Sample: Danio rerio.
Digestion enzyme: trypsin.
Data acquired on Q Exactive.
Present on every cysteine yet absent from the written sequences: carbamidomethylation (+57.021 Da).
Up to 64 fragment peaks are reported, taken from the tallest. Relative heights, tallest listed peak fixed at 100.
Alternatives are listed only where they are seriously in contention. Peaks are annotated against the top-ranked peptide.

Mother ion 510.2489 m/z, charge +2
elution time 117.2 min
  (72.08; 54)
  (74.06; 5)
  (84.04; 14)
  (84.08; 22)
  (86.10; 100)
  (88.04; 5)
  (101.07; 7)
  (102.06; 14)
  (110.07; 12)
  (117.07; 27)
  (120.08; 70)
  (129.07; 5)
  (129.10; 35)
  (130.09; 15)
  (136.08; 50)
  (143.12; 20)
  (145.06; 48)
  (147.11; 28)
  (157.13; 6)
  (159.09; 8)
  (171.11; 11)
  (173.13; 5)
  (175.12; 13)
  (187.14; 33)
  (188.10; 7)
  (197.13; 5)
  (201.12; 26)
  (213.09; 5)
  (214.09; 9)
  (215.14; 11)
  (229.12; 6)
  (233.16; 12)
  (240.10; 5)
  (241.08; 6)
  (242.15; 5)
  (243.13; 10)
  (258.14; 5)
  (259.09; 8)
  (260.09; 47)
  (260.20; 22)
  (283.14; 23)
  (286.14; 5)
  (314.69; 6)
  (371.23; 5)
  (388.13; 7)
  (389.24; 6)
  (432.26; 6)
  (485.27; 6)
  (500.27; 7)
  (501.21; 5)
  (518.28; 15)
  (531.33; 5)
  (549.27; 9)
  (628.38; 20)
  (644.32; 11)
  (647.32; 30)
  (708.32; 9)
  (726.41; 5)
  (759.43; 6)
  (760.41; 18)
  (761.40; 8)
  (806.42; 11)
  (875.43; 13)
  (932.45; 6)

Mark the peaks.
147.11	y1 +K
260.20	y2 +L
389.24	y3 +E
518.28	y4 +E
647.32	y5 +E
760.41	y6 +L
875.43	y7 +D
932.45	y8 +G
145.06	b2 +SG
260.09	b3 +D
129.10	y1-H2O
130.09	y1-NH3
371.23	y3-H2O
500.27	y4-H2O
117.07	a2
286.14	internal-GDL
388.13	internal-EEE
84.04	immonium E-H2O
84.08	immonium K-NH3
86.10	immonium L/I
88.04	immonium D
102.06	immonium E

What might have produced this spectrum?
#1 SGDLEEELK - very strong